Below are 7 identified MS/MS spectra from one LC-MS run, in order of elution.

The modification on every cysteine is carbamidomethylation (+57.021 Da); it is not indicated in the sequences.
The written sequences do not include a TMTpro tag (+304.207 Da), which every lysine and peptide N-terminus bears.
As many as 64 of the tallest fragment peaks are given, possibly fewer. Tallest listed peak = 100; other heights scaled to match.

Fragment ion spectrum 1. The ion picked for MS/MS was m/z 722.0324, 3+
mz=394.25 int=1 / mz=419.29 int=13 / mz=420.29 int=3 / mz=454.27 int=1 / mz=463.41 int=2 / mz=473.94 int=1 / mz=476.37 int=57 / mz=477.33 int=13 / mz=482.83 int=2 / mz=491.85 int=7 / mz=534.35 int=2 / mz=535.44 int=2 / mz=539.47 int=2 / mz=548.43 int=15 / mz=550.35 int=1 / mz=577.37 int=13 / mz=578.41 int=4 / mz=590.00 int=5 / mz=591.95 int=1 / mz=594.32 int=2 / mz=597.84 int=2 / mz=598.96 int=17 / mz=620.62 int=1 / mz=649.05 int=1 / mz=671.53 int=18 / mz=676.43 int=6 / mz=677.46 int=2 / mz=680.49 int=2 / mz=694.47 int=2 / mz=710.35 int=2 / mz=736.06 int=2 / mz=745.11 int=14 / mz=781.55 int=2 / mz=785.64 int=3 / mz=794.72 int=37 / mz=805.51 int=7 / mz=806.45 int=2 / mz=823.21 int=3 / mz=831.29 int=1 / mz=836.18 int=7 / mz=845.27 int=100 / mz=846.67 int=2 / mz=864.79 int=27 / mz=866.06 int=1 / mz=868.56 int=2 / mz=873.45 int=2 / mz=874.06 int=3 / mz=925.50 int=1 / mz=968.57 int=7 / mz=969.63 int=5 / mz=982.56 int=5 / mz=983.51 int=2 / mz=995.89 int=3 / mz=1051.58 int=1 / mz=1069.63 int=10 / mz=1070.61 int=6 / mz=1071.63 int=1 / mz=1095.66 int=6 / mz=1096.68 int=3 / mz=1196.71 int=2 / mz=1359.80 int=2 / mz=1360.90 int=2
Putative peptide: GTSGSSSGGITYEVTGPFR, 0.99
Annotated peaks:
mz=394.25 int=1 ? / mz=419.29 int=13 y3+ / mz=420.29 int=3 y3+ isotope / mz=454.27 int=1 ? / mz=463.41 int=2 b2+ / mz=473.94 int=1 ? / mz=476.37 int=57 y4+ / mz=477.33 int=13 y4+ isotope / mz=482.83 int=2 b9-H2O++ / mz=491.85 int=7 b9++ / mz=534.35 int=2 ? / mz=535.44 int=2 ? / mz=539.47 int=2 b10-H2O++ / mz=548.43 int=15 b10++ / mz=550.35 int=1 ? / mz=577.37 int=13 y5+ / mz=578.41 int=4 y5+ isotope / mz=590.00 int=5 b11-H2O++ / mz=591.95 int=1 ? / mz=594.32 int=2 ? / mz=597.84 int=2 ? / mz=598.96 int=17 b11++ / mz=620.62 int=1 ? / mz=649.05 int=1 ? / mz=671.53 int=18 b12-H2O++ / mz=676.43 int=6 ? / mz=677.46 int=2 ? / mz=680.49 int=2 ? / mz=694.47 int=2 b5+ / mz=710.35 int=2 ? / mz=736.06 int=2 ? / mz=745.11 int=14 b13++ / mz=781.55 int=2 ? / mz=785.64 int=3 b14-H2O++ / mz=794.72 int=37 b14++ / mz=805.51 int=7 y7+ / mz=806.45 int=2 y7+ isotope / mz=823.21 int=3 ? / mz=831.29 int=1 ? / mz=836.18 int=7 b15-H2O++ / mz=845.27 int=100 b15++ / mz=846.67 int=2 ? / mz=864.79 int=27 b16-H2O++ / mz=866.06 int=1 ? / mz=868.56 int=2 b7+ / mz=873.45 int=2 ? / mz=874.06 int=3 ? / mz=925.50 int=1 ? / mz=968.57 int=7 y8+ / mz=969.63 int=5 y8+ isotope / mz=982.56 int=5 b9+ / mz=983.51 int=2 b9+ isotope / mz=995.89 int=3 ? / mz=1051.58 int=1 ? / mz=1069.63 int=10 y9+ / mz=1070.61 int=6 y9+ isotope / mz=1071.63 int=1 ? / mz=1095.66 int=6 b10+ / mz=1096.68 int=3 b10+ isotope / mz=1196.71 int=2 b11+ / mz=1359.80 int=2 ? / mz=1360.90 int=2 ?

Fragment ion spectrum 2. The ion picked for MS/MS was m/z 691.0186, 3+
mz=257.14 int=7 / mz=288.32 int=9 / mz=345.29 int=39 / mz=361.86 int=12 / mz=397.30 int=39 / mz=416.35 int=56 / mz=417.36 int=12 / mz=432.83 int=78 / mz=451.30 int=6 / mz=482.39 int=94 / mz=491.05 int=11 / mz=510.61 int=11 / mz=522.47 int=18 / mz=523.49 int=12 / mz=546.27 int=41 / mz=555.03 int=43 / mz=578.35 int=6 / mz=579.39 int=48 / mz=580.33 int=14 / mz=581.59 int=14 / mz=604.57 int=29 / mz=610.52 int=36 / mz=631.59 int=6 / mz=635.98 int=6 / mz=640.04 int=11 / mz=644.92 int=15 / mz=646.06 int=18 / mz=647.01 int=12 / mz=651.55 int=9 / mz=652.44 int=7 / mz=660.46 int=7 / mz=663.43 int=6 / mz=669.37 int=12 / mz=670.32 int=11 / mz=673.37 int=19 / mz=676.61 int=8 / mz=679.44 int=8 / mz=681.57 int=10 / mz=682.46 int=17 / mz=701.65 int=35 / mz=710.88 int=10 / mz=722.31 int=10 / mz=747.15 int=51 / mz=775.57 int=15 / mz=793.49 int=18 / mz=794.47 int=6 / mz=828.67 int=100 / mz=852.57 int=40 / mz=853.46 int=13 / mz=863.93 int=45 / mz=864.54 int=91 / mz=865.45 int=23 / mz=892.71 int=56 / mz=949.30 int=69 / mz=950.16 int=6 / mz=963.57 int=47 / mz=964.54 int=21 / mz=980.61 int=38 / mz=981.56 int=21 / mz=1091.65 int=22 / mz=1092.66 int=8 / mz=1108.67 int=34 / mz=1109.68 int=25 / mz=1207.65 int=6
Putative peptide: AGCEAAVQQCLYAGLR, 0.99
Annotated peaks:
mz=257.14 int=7 ? / mz=288.32 int=9 y2+ / mz=345.29 int=39 y3+ / mz=361.86 int=12 b4++ / mz=397.30 int=39 ? / mz=416.35 int=56 y4+ / mz=417.36 int=12 y4+ isotope / mz=432.83 int=78 ? / mz=451.30 int=6 ? / mz=482.39 int=94 ? / mz=491.05 int=11 y8++ / mz=510.61 int=11 ? / mz=522.47 int=18 ? / mz=523.49 int=12 ? / mz=546.27 int=41 b8++ / mz=555.03 int=43 y9++ / mz=578.35 int=6 ? / mz=579.39 int=48 y5+ / mz=580.33 int=14 y5+ isotope / mz=581.59 int=14 ? / mz=604.57 int=29 y10++ / mz=610.52 int=36 b9++ / mz=631.59 int=6 ? / mz=635.98 int=6 ? / mz=640.04 int=11 y11++ / mz=644.92 int=15 ? / mz=646.06 int=18 ? / mz=647.01 int=12 ? / mz=651.55 int=9 ? / mz=652.44 int=7 ? / mz=660.46 int=7 ? / mz=663.43 int=6 ? / mz=669.37 int=12 ? / mz=670.32 int=11 ? / mz=673.37 int=19 ? / mz=676.61 int=8 ? / mz=679.44 int=8 ? / mz=681.57 int=10 b10-H2O++ / mz=682.46 int=17 ? / mz=701.65 int=35 ? / mz=710.88 int=10 ? / mz=722.31 int=10 b4+ / mz=747.15 int=51 b11++ / mz=775.57 int=15 ? / mz=793.49 int=18 b5+ / mz=794.47 int=6 b5+ isotope / mz=828.67 int=100 b12++ / mz=852.57 int=40 y7+ / mz=853.46 int=13 y7+ isotope / mz=863.93 int=45 b13++ / mz=864.54 int=91 b6+ / mz=865.45 int=23 b6+ isotope / mz=892.71 int=56 b14++ / mz=949.30 int=69 b15++ / mz=950.16 int=6 ? / mz=963.57 int=47 b7+ / mz=964.54 int=21 b7+ isotope / mz=980.61 int=38 y8+ / mz=981.56 int=21 y8+ isotope / mz=1091.65 int=22 b8+ / mz=1092.66 int=8 b8+ isotope / mz=1108.67 int=34 y9+ / mz=1109.68 int=25 y9+ isotope / mz=1207.65 int=6 y10+

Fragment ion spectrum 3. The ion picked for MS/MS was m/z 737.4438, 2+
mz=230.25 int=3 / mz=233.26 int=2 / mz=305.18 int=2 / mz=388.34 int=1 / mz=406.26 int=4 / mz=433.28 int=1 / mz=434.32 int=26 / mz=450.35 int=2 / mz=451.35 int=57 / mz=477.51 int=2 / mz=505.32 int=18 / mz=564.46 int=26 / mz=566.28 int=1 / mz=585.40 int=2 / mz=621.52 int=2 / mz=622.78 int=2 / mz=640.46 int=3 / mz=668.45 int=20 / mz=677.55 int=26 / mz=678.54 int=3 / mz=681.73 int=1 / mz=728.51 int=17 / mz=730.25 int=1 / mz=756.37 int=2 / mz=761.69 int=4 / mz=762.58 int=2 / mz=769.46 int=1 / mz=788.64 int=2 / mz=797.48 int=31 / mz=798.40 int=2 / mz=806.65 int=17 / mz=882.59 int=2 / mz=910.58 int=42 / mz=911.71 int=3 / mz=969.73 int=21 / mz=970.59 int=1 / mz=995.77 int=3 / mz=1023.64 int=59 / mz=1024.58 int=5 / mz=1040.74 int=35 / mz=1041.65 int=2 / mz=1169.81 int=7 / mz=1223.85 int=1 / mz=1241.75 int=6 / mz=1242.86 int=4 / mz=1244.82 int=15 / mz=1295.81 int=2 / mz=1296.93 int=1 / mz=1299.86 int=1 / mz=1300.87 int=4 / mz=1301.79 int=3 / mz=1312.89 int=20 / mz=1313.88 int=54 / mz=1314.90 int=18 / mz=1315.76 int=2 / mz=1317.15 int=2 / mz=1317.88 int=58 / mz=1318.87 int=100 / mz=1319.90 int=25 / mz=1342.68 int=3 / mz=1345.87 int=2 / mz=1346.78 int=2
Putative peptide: EAYELIK, 0.99
Annotated peaks:
mz=230.25 int=3 ? / mz=233.26 int=2 ? / mz=305.18 int=2 ? / mz=388.34 int=1 ? / mz=406.26 int=4 a1+ / mz=433.28 int=1 ? / mz=434.32 int=26 b1+ / mz=450.35 int=2 ? / mz=451.35 int=57 y1+ / mz=477.51 int=2 ? / mz=505.32 int=18 b2+ / mz=564.46 int=26 y2+ / mz=566.28 int=1 ? / mz=585.40 int=2 ? / mz=621.52 int=2 ? / mz=622.78 int=2 ? / mz=640.46 int=3 a3+ / mz=668.45 int=20 b3+ / mz=677.55 int=26 y3+ / mz=678.54 int=3 y3+ isotope / mz=681.73 int=1 ? / mz=728.51 int=17 p-H2O++ / mz=730.25 int=1 ? / mz=756.37 int=2 ? / mz=761.69 int=4 ? / mz=762.58 int=2 ? / mz=769.46 int=1 ? / mz=788.64 int=2 y4-H2O+ / mz=797.48 int=31 b4+ / mz=798.40 int=2 b4+ isotope / mz=806.65 int=17 y4+ / mz=882.59 int=2 a5+ / mz=910.58 int=42 b5+ / mz=911.71 int=3 b5+ isotope / mz=969.73 int=21 y5+ / mz=970.59 int=1 y5+ isotope / mz=995.77 int=3 ? / mz=1023.64 int=59 b6+ / mz=1024.58 int=5 b6+ isotope / mz=1040.74 int=35 y6+ / mz=1041.65 int=2 y6+ isotope / mz=1169.81 int=7 ? / mz=1223.85 int=1 ? / mz=1241.75 int=6 ? / mz=1242.86 int=4 ? / mz=1244.82 int=15 ? / mz=1295.81 int=2 ? / mz=1296.93 int=1 ? / mz=1299.86 int=1 ? / mz=1300.87 int=4 ? / mz=1301.79 int=3 ? / mz=1312.89 int=20 ? / mz=1313.88 int=54 ? / mz=1314.90 int=18 ? / mz=1315.76 int=2 ? / mz=1317.15 int=2 ? / mz=1317.88 int=58 ? / mz=1318.87 int=100 ? / mz=1319.90 int=25 ? / mz=1342.68 int=3 ? / mz=1345.87 int=2 ? / mz=1346.78 int=2 ?

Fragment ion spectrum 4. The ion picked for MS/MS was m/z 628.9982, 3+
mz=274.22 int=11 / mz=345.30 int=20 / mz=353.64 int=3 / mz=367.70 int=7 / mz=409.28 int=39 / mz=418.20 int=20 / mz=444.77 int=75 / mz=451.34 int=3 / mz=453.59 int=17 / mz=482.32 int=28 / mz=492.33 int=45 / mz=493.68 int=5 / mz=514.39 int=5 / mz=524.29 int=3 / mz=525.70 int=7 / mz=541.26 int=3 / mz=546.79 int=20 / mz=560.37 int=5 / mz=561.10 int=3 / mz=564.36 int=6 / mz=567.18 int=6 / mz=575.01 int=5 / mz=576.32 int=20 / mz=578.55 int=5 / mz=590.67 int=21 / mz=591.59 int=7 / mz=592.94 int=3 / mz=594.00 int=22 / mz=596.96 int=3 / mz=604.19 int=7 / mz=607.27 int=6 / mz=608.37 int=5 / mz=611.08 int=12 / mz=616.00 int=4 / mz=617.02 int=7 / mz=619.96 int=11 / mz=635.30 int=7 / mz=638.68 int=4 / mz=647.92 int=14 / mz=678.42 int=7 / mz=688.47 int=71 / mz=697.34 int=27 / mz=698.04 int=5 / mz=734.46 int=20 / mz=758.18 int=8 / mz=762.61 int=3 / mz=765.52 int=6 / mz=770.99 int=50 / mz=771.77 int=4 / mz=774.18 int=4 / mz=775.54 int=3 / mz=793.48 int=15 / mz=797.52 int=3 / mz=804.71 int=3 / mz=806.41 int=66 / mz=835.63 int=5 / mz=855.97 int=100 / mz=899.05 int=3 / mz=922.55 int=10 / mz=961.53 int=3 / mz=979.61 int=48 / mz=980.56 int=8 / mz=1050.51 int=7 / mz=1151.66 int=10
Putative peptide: AGMAVTAGEDSVFAVR, 0.99
Annotated peaks:
mz=274.22 int=11 y2+ / mz=345.30 int=20 y3+ / mz=353.64 int=3 ? / mz=367.70 int=7 ? / mz=409.28 int=39 ? / mz=418.20 int=20 ? / mz=444.77 int=75 ? / mz=451.34 int=3 ? / mz=453.59 int=17 ? / mz=482.32 int=28 b8++ / mz=492.33 int=45 y4+ / mz=493.68 int=5 ? / mz=514.39 int=5 ? / mz=524.29 int=3 ? / mz=525.70 int=7 ? / mz=541.26 int=3 ? / mz=546.79 int=20 b9++ / mz=560.37 int=5 ? / mz=561.10 int=3 ? / mz=564.36 int=6 b3+ / mz=567.18 int=6 ? / mz=575.01 int=5 ? / mz=576.32 int=20 y11++ / mz=578.55 int=5 ? / mz=590.67 int=21 ? / mz=591.59 int=7 ? / mz=592.94 int=3 ? / mz=594.00 int=22 ? / mz=596.96 int=3 ? / mz=604.19 int=7 ? / mz=607.27 int=6 ? / mz=608.37 int=5 ? / mz=611.08 int=12 ? / mz=616.00 int=4 ? / mz=617.02 int=7 ? / mz=619.96 int=11 ? / mz=635.30 int=7 b4+ / mz=638.68 int=4 ? / mz=647.92 int=14 b11++ / mz=678.42 int=7 y6+ / mz=688.47 int=71 b12-H2O++ / mz=697.34 int=27 b12++ / mz=698.04 int=5 ? / mz=734.46 int=20 b5+ / mz=758.18 int=8 ? / mz=762.61 int=3 ? / mz=765.52 int=6 ? / mz=770.99 int=50 b13++ / mz=771.77 int=4 ? / mz=774.18 int=4 ? / mz=775.54 int=3 y7-H2O+ / mz=793.48 int=15 y7+ / mz=797.52 int=3 b14-H2O++ / mz=804.71 int=3 ? / mz=806.41 int=66 b14++ / mz=835.63 int=5 b6+ / mz=855.97 int=100 b15++ / mz=899.05 int=3 ? / mz=922.55 int=10 y8+ / mz=961.53 int=3 y9-H2O+ / mz=979.61 int=48 y9+ / mz=980.56 int=8 y9+ isotope / mz=1050.51 int=7 y10+ / mz=1151.66 int=10 y11+

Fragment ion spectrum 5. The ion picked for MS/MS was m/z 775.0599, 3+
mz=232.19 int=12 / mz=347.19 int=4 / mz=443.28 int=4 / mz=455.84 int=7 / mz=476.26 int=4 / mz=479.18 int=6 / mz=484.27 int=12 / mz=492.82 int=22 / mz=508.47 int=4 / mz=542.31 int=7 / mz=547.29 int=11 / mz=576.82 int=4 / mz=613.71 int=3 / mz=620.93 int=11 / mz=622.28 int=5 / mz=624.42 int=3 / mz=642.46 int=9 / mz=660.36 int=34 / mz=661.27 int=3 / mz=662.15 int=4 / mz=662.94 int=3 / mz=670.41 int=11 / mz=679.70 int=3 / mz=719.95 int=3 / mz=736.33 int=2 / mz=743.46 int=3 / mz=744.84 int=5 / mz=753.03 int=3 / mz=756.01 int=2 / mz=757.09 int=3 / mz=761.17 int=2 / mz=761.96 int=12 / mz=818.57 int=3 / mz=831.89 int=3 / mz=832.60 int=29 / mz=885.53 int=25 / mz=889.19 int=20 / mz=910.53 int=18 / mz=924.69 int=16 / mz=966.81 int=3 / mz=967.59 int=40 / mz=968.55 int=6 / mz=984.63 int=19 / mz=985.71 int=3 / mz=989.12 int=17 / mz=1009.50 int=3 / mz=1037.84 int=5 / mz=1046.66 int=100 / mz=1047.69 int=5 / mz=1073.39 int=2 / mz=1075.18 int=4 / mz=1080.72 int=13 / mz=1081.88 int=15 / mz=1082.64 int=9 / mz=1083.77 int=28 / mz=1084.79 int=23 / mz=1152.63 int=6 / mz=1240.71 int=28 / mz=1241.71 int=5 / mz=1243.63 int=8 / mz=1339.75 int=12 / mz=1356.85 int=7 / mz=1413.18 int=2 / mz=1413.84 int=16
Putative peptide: SSYENVVCLGHILAEDGR, 0.99
Annotated peaks:
mz=232.19 int=12 y2+ / mz=347.19 int=4 y3+ / mz=443.28 int=4 ? / mz=455.84 int=7 y8++ / mz=476.26 int=4 y4+ / mz=479.18 int=6 ? / mz=484.27 int=12 y9++ / mz=492.82 int=22 b6++ / mz=508.47 int=4 ? / mz=542.31 int=7 ? / mz=547.29 int=11 y5+ / mz=576.82 int=4 ? / mz=613.71 int=3 ? / mz=620.93 int=11 y11++ / mz=622.28 int=5 ? / mz=624.42 int=3 b3-H2O+ / mz=642.46 int=9 b3+ / mz=660.36 int=34 y6+ / mz=661.27 int=3 y6+ isotope / mz=662.15 int=4 ? / mz=662.94 int=3 ? / mz=670.41 int=11 y12++ / mz=679.70 int=3 ? / mz=719.95 int=3 y13++ / mz=736.33 int=2 ? / mz=743.46 int=3 a4+ / mz=744.84 int=5 ? / mz=753.03 int=3 ? / mz=756.01 int=2 ? / mz=757.09 int=3 ? / mz=761.17 int=2 ? / mz=761.96 int=12 ? / mz=818.57 int=3 ? / mz=831.89 int=3 ? / mz=832.60 int=29 b12++ or y15-H2O++ / mz=885.53 int=25 b5+ / mz=889.19 int=20 b13++ / mz=910.53 int=18 y8+ / mz=924.69 int=16 b14++ / mz=966.81 int=3 ? / mz=967.59 int=40 y9+ / mz=968.55 int=6 y9+ isotope / mz=984.63 int=19 b6+ / mz=985.71 int=3 b6+ isotope / mz=989.12 int=17 b15++ / mz=1009.50 int=3 ? / mz=1037.84 int=5 ? / mz=1046.66 int=100 b16++ / mz=1047.69 int=5 ? / mz=1073.39 int=2 ? / mz=1075.18 int=4 b17++ / mz=1080.72 int=13 y10+ / mz=1081.88 int=15 ? / mz=1082.64 int=9 ? / mz=1083.77 int=28 b7+ / mz=1084.79 int=23 b7+ isotope / mz=1152.63 int=6 ? / mz=1240.71 int=28 y11+ / mz=1241.71 int=5 y11+ isotope / mz=1243.63 int=8 b8+ / mz=1339.75 int=12 y12+ / mz=1356.85 int=7 b9+ / mz=1413.18 int=2 ? / mz=1413.84 int=16 b10+

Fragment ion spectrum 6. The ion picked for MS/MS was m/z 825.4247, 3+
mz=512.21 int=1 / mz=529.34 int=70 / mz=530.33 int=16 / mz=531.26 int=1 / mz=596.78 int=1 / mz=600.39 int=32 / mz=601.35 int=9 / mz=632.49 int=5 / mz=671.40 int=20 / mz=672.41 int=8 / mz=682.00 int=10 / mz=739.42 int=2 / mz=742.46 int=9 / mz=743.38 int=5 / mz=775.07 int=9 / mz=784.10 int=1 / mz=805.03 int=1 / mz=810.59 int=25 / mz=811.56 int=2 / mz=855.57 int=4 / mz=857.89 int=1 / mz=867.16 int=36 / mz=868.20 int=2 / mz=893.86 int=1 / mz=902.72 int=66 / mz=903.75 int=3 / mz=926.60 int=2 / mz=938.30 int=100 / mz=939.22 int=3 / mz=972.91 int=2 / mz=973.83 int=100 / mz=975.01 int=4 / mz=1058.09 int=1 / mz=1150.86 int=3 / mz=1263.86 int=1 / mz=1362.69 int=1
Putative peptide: GATTQDAQDAVDAALAAAPAWR, 0.90
Annotated peaks:
mz=512.21 int=1 ? / mz=529.34 int=70 y4+ / mz=530.33 int=16 y4+ isotope / mz=531.26 int=1 ? / mz=596.78 int=1 ? / mz=600.39 int=32 y5+ / mz=601.35 int=9 y5+ isotope / mz=632.49 int=5 b10++ / mz=671.40 int=20 y6+ / mz=672.41 int=8 y6+ isotope / mz=682.00 int=10 b11++ / mz=739.42 int=2 ? / mz=742.46 int=9 y7+ / mz=743.38 int=5 y7+ isotope / mz=775.07 int=9 b13++ / mz=784.10 int=1 ? / mz=805.03 int=1 ? / mz=810.59 int=25 b14++ / mz=811.56 int=2 ? / mz=855.57 int=4 y8+ / mz=857.89 int=1 ? / mz=867.16 int=36 b15++ / mz=868.20 int=2 ? / mz=893.86 int=1 ? / mz=902.72 int=66 b16++ / mz=903.75 int=3 ? / mz=926.60 int=2 y9+ / mz=938.30 int=100 b17++ / mz=939.22 int=3 ? / mz=972.91 int=2 ? / mz=973.83 int=100 b18++ / mz=975.01 int=4 ? / mz=1058.09 int=1 ? / mz=1150.86 int=3 b21++ / mz=1263.86 int=1 ? / mz=1362.69 int=1 b11+

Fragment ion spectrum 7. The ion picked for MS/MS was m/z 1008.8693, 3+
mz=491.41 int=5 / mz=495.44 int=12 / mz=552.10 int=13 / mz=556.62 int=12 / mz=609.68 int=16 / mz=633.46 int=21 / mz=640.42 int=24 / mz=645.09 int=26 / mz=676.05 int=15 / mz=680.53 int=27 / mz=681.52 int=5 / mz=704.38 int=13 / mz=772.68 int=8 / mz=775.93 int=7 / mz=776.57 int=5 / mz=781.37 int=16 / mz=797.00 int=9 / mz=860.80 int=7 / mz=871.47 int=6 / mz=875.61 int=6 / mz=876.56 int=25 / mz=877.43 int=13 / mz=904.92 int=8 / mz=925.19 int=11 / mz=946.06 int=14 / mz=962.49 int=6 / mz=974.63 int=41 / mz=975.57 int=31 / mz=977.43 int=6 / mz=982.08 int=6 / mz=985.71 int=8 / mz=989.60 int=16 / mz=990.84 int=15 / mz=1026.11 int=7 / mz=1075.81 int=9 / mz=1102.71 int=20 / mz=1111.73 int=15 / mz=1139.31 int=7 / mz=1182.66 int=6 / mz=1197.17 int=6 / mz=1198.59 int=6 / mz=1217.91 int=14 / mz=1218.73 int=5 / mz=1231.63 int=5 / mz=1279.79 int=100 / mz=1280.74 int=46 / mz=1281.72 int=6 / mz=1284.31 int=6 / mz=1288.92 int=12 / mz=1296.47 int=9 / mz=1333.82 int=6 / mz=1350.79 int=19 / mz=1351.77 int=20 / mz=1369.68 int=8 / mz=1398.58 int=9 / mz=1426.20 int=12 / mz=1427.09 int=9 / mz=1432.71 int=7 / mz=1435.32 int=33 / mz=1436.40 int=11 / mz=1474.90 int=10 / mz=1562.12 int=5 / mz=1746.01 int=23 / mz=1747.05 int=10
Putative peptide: SVAAAGDIIDAADSLAPAHPELAEFLR, 0.99
Annotated peaks:
mz=491.41 int=5 b2+ / mz=495.44 int=12 b8++ / mz=552.10 int=13 b9++ / mz=556.62 int=12 y9++ / mz=609.68 int=16 ? / mz=633.46 int=21 b4+ / mz=640.42 int=24 y11++ / mz=645.09 int=26 b11++ / mz=676.05 int=15 y12++ / mz=680.53 int=27 b12++ / mz=681.52 int=5 ? / mz=704.38 int=13 b5+ / mz=772.68 int=8 b14-H2O++ / mz=775.93 int=7 y14++ / mz=776.57 int=5 ? / mz=781.37 int=16 b14++ / mz=797.00 int=9 ? / mz=860.80 int=7 ? / mz=871.47 int=6 ? / mz=875.61 int=6 ? / mz=876.56 int=25 b7+ / mz=877.43 int=13 b7+ isotope / mz=904.92 int=8 ? / mz=925.19 int=11 ? / mz=946.06 int=14 ? / mz=962.49 int=6 ? / mz=974.63 int=41 y8+ / mz=975.57 int=31 y8+ isotope / mz=977.43 int=6 ? / mz=982.08 int=6 ? / mz=985.71 int=8 ? / mz=989.60 int=16 b8+ / mz=990.84 int=15 ? / mz=1026.11 int=7 b19++ / mz=1075.81 int=9 ? / mz=1102.71 int=20 b9+ / mz=1111.73 int=15 y9+ / mz=1139.31 int=7 b21++ / mz=1182.66 int=6 y10+ / mz=1197.17 int=6 ? / mz=1198.59 int=6 ? / mz=1217.91 int=14 ? / mz=1218.73 int=5 ? / mz=1231.63 int=5 ? / mz=1279.79 int=100 y11+ / mz=1280.74 int=46 y11+ isotope / mz=1281.72 int=6 ? / mz=1284.31 int=6 ? / mz=1288.92 int=12 b11+ / mz=1296.47 int=9 ? / mz=1333.82 int=6 y12-NH3+ / mz=1350.79 int=19 y12+ / mz=1351.77 int=20 y12+ isotope / mz=1369.68 int=8 ? / mz=1398.58 int=9 ? / mz=1426.20 int=12 b26++ / mz=1427.09 int=9 ? / mz=1432.71 int=7 ? / mz=1435.32 int=33 ? / mz=1436.40 int=11 ? / mz=1474.90 int=10 b13+ / mz=1562.12 int=5 ? / mz=1746.01 int=23 b16+ / mz=1747.05 int=10 b16+ isotope

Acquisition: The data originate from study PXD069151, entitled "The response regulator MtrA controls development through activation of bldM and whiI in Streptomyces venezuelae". This one is from Streptomyces venezuelae. The study asks how the response regulator MtrA controls development in Streptomyces venezuelae, whose deletion mutant is bald on R2YE but sporulates on MYM agar. Wild-type and mtrA deletion strains were grown on MYM or R2YE (without glucose) agar and compared by TMT-multiplexed proteomics. Protein digestion was performed with trypsin. Fragmentation was carried out by CID, with Orbitrap Eclipse as the instrument. Fragment masses are of low resolution, good to about 0.5 m/z.